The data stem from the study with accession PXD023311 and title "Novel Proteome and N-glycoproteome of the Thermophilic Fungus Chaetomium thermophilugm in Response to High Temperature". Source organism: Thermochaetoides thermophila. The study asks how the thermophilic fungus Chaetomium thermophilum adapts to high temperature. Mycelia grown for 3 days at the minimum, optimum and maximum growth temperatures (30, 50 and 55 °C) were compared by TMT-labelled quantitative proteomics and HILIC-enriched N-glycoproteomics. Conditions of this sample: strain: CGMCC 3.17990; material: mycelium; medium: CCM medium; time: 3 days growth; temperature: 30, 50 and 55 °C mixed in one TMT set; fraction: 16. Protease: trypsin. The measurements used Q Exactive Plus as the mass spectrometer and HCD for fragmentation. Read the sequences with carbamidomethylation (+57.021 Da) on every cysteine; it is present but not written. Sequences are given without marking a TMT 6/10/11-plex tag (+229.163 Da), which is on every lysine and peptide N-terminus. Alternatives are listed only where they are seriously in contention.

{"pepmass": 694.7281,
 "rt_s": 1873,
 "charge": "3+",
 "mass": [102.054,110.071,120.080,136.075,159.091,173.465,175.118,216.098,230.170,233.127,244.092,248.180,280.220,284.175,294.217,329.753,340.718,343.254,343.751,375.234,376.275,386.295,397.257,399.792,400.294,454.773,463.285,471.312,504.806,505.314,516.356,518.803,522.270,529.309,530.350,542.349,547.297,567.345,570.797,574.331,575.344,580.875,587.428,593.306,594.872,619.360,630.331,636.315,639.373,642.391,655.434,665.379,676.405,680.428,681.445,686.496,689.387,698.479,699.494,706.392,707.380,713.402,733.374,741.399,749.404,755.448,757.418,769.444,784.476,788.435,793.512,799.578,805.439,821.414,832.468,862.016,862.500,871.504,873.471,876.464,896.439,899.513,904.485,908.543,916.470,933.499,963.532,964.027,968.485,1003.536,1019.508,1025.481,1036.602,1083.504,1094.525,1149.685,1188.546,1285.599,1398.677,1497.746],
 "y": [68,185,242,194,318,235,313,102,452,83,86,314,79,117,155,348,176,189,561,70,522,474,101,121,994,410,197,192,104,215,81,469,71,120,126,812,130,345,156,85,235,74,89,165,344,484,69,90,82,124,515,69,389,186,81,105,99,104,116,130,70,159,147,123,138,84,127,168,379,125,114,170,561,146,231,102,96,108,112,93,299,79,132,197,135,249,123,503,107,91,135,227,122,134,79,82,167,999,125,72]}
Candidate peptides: {"LSHLLDQLQWNEK": "99%"}
Modified residues: only the fixed ones
Theoretical neutral mass: 2081.1675 Da
Backbone bonds with an ion: 11 of 12
From protein: Histone demethylase (H3-trimethyl-K4 specific)-like protein (CTHT_0027590, G0S765)
Protein's organism: Chaetomium thermophilum
Stretches of unproven order: S2-H3
Assigned peaks:
102.054: immonium E
110.071: immonium H
159.091: immonium W
230.170: intact tag
284.175: b3++
340.718: b4++
343.254: b1
376.275: y1
397.257: b5++
454.773: b6++
505.314: y2
518.803: b7++
567.345: b3
575.344: b8++
619.360: y3
639.373: b9++
680.428: b4
793.512: b5
805.439: y4
908.543: b6
916.470: y5-NH3
933.499: y5
1036.602: b7
1149.685: b8
Another precursor seems to contribute: KVLPYEYWWSVR (3+, m/z 695.39): y1 175.118, y4 547.297, b2 686.496, y5 733.374, b3 799.578, y6 896.439, y7 1025.481, y8 1188.546, y9 1285.599, y10 1398.677, y11 1497.746